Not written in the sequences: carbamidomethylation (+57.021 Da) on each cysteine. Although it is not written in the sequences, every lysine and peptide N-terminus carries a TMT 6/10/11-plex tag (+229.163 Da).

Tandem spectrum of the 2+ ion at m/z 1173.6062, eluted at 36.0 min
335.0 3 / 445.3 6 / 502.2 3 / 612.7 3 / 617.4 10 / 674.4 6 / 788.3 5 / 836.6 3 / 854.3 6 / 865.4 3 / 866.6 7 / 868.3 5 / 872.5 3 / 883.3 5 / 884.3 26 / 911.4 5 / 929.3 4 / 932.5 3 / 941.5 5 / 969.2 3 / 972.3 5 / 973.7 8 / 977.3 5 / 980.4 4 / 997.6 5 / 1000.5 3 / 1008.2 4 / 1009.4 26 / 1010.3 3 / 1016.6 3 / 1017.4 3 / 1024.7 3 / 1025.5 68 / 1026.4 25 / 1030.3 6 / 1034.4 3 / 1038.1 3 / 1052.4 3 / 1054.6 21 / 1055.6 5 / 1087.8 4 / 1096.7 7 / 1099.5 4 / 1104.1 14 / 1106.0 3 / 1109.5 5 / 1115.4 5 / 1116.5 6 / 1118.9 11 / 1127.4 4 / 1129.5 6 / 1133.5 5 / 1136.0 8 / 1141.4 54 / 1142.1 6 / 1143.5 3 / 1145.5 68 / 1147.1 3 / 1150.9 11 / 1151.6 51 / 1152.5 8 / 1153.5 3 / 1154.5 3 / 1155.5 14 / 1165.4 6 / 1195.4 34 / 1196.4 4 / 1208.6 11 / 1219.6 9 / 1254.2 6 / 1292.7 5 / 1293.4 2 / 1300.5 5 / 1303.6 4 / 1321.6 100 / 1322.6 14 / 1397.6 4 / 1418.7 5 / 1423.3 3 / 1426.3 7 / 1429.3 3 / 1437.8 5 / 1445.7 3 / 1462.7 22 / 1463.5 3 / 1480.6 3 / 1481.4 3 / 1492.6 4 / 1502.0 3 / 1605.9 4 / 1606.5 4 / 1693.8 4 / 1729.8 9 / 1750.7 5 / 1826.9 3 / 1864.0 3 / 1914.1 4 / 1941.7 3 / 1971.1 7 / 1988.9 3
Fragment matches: y4 (617.4) | y5 (674.4) | y7 (884.3) | y8 (941.5) | y9 (1054.6) | y10 (1151.6) | y11 (1208.6) | y12 (1321.6) | y16 (1693.8) | y18 (1864.0) | y18++ (932.5) | y20++ (1009.4) | b7 (854.3) | b8 (911.4) | b9 (1025.5) | b11 (1195.4) | b12 (1292.7) | b14 (1462.7) | b17 (1729.8) | b18 (1826.9) | y3-H2O (502.2) | y7-H2O (866.6) | y10-H2O (1133.5) | y12-H2O (1303.6) | y13-NH3 (1418.7) | b14-NH3 (1445.7) | a9 (997.6) | b9 isotope (1026.4) | y9 isotope (1055.6) | y10 isotope (1152.5) | b11 isotope (1196.4) | y12 isotope (1322.6) | b14 isotope (1463.5)
Interpretation: VGPP[Oxidation]GSNGNP[Oxidation]GPP[Oxidation]GPP[Oxidation]GPSGK 0.65; else VGPP[Oxidation]GSNGNP[Oxidation]GPP[Oxidation]GP[Oxidation]PGPSGK 0.10
The fragments leave the site open.
Observed mass: 2345.198 Da

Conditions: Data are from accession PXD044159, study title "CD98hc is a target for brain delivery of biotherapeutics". The sample analysed here came from Homo sapiens. Protein cleavage by trypsin. Mass spectrometer: Orbitrap Fusion. Fragmentation method: CID. Fragment tolerance: 0.5 m/z.